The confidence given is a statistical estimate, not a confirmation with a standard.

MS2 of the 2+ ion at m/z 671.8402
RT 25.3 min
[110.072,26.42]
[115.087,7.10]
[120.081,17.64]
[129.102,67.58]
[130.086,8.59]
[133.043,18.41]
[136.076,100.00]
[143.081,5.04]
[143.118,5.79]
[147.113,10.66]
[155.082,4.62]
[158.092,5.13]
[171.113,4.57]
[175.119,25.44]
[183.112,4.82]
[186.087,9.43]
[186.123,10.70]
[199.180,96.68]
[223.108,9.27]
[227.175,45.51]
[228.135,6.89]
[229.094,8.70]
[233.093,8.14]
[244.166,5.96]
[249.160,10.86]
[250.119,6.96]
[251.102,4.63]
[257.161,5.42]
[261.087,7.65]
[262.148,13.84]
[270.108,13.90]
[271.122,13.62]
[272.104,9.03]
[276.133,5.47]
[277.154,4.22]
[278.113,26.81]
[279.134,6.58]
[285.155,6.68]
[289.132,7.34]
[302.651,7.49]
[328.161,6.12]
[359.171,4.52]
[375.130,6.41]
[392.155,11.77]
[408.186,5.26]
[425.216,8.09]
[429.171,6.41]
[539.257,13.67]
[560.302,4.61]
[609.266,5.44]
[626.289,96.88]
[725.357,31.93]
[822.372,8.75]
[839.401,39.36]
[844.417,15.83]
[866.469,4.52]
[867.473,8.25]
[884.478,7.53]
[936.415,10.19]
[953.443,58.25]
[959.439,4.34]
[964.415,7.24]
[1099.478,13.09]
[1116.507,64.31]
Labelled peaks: 136.076 Imm-Y | 626.289 y5 | 199.180 a2 | 1116.507 y9 | 953.443 y8 | 227.175 b2 | 839.401 y7 | 725.357 y6 | 278.113 internal-YN | 175.119 y1 | 262.148 y2 | 539.257 y4 | 1099.478 y9-NH3 | 392.155 internal-YNN | 249.160 internal-LY-CO | 936.415 y8-NH3 | 223.108 internal-YS-CO | 822.372 y7-NH3 | 229.094 internal-NN | 233.093 internal-YS-H2O | 425.216 y3 | 250.119 internal-YN-CO | 328.161 internal-NNV | 609.266 y5-NH3 | 408.186 y3-NH3 | 158.092 y1-NH3 | 251.102 internal-YS | 277.154 internal-LY
Shortlist:
1. LLYNNVSNYSR, 99%
Mods: none
Calculated mass: 1341.6677 Da
Error: -1.4 ppm
Matched intensity: 67%
Backbone bonds with an ion: 9 of 10
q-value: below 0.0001
Observed mass: 1341.666 Da
Stretches of unproven order: none

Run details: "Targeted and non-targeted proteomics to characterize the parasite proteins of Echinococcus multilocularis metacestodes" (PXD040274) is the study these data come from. The biological material was derived from Echinococcus multilocularis. Recorded for this sample: material: metacestode vesicle tissue; method: nanoLC C18, Q Exactive, data-dependent label-free. Proteins were digested with trypsin. Frag. method: HCD.